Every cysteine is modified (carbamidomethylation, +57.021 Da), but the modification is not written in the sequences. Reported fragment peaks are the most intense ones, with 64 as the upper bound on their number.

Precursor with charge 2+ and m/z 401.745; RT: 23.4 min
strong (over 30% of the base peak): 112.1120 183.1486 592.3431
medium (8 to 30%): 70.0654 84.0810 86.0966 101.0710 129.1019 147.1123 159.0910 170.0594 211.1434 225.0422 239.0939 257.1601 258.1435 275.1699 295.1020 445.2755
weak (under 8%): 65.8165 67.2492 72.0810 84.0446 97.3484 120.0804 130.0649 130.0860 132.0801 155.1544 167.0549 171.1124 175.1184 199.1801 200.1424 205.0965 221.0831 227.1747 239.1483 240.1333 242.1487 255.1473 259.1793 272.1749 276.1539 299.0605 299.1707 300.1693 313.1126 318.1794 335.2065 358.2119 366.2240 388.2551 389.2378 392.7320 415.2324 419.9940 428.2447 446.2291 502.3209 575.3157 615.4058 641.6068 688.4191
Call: [Delta:H(2)C(2)]-ALFGLQK
Chance of being right: 0.85
Modified residues: an acetaldehyde adduct on the N-terminus
Theoretical neutral mass: 801.4749 Da
Matched intensity: 59%
Species: Canis lupus
Ion assignments: 183.1486 is a2, 592.3431 is y5, 86.0966 is Imm-L/I, 211.1434 is b2, 258.1435 is y2-NH3, 129.1019 is y1-H2O, 147.1123 is y1, 445.2755 is y4, 70.0654 is a1, 101.0710 is Imm-Q, 275.1699 is y2, 84.0810 is Imm-K-NH3, 257.1601 is y2-H2O, 415.2324 is b4, 318.1794 is int(LFG), 130.0860 is y1-NH3, 84.0446 is Imm-Q-NH3, 120.0804 is Imm-F, 388.2551 is y3, 205.0965 is int(FG), 299.1707 is int(GLQ), 242.1487 is int(LQ), 575.3157 is y5-NH3, 171.1124 is int(GL), 428.2447 is y4-NH3, 358.2119 is b3

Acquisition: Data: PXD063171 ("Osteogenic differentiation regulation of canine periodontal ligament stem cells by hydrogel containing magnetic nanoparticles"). The biological source of the sample is Canis lupus lupus. Experimental condition: material: periodontal ligament stem cells. The protease here was trypsin. The mass spectrometer used for acquisition was Q Exactive.